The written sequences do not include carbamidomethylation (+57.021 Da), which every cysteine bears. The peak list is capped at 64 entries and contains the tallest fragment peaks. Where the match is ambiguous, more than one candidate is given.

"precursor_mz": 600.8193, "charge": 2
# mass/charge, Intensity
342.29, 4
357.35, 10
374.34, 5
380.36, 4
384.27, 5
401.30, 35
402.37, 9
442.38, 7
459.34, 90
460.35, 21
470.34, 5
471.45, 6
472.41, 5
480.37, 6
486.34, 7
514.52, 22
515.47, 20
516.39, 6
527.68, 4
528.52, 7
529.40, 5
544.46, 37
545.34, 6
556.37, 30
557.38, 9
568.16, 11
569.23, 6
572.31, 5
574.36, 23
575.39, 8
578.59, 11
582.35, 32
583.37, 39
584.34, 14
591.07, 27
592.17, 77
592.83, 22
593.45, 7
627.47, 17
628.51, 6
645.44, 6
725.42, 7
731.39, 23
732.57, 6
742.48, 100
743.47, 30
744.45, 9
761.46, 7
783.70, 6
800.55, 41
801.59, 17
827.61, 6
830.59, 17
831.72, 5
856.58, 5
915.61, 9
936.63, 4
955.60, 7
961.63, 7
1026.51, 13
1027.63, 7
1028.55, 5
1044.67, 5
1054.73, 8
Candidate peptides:
* STPDLLDRQR | 45%
* STPDLLRDQR | 30%
Two adjacent residues could be the other way round.
Precursor neutral mass: 1199.624 Da
Peaks accounted for for the first candidate: y3 459.34, y4 574.36, y6 800.55, y7 915.61, b4 401.30, b6 627.47, b7 742.48, b9 1026.51, y3-NH3 442.38, y4-H2O 556.37, a5 486.34, p-H2O 2+ 592.17, b4 iso1 402.37, y3 iso1 460.35, y4 iso1 575.39, b6 iso1 628.51, b7 iso1 743.47, y6 iso1 801.59, b9 iso1 1027.63

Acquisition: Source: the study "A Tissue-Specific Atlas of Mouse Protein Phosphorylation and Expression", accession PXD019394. Sample origin: Mus musculus. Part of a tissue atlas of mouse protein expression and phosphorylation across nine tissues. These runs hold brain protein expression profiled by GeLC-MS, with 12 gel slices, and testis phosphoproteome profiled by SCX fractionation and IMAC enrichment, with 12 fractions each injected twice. The sample: run type: fraction series; material: brain; extract: whole proteome, in-gel tryptic digest; fraction: 8. The protein sample was treated with trypsin for digestion. Instrument: LTQ Orbitrap (fragmentation by CID). Fragment masses are of low resolution, good to about 0.5 m/z.